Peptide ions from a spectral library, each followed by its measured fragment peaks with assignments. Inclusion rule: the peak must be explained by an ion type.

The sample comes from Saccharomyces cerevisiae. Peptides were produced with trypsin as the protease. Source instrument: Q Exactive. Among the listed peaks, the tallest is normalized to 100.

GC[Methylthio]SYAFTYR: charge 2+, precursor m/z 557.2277
120.081 37 imm. F
136.075 100 imm. Y
175.117 22 y1
179.031 24 a2
207.025 10 b2
439.227 12 y3
586.297 50 y4
657.333 74 y5
820.397 15 y6
907.428 32 y7
ID confidence: confident, 99%

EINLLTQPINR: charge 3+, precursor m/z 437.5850
101.071 25 imm. Q
102.055 29 a1
175.118 25 y1
215.138 38 a2
225.123 12 b2-H2O
250.152 16 y4++
289.162 11 y2
339.165 27 b3-H2O
357.175 12 b3
452.250 13 b4-H2O
470.260 10 b4
499.298 100 y4
728.401 11 y6
ID confidence: confident, 99%

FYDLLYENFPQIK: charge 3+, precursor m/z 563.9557
120.080 96 imm. F
129.101 22 y1-H2O
130.086 5 y1-NH3
136.075 100 imm. Y
147.112 7 y1
201.122 6 internal DL-CO
226.117 27 internal PQ
227.174 7 internal LL
229.118 9 internal DL
260.196 7 y2
283.143 20 a2
293.110 9 internal YE
339.201 14 internal PQI
342.201 6 internal DLL
392.181 5 internal YDL
426.162 40 b3
485.305 63 y4
511.256 5 y8-NH3++
539.249 6 b4
632.380 7 y5
746.412 14 y6
875.453 6 y7
ID confidence: confident, 99%